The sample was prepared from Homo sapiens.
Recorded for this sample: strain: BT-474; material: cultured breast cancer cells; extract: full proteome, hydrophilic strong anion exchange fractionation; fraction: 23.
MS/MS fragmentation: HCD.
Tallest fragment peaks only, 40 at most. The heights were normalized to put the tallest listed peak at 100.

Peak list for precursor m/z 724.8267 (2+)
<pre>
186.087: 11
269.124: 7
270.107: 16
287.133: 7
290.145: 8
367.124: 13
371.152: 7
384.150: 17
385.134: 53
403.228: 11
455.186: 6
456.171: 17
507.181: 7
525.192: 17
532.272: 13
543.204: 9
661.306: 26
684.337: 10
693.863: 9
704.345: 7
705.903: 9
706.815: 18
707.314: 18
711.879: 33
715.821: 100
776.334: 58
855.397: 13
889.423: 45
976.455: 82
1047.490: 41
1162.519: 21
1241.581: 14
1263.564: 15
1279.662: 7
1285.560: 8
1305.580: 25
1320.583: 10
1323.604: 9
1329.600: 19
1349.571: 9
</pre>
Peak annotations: b2 (186.087), b3-18 (269.124), b3-17 (270.107), b3 (287.133), y2 (290.145), b4-18 (384.150), b4-17 (385.134), y3 (403.228), b5-18 (455.186), b5-17 (456.171), y4 (532.272), b6-17 (543.204), y5 (661.306), precursor-18^2+ (715.821), y6 (776.334), y7 (889.423), y8 (976.455), y9 (1047.490), y10 (1162.519), y11 (1263.564), y12 (1320.583)
Sequence: QGTDASLDEELDR
Match confidence: very strong
Calculated monoisotopic mass: 1447.6427 Da; Precursor error: -2.6 ppm; Bond coverage: 11 of 12; Source protein: Stomatin-like protein 2, mitochondrial (STOML2, Q9UJZ1); Protein positions: 340-352; Protein's organism: Homo sapiens; Precursor neutral mass: 1447.639 Da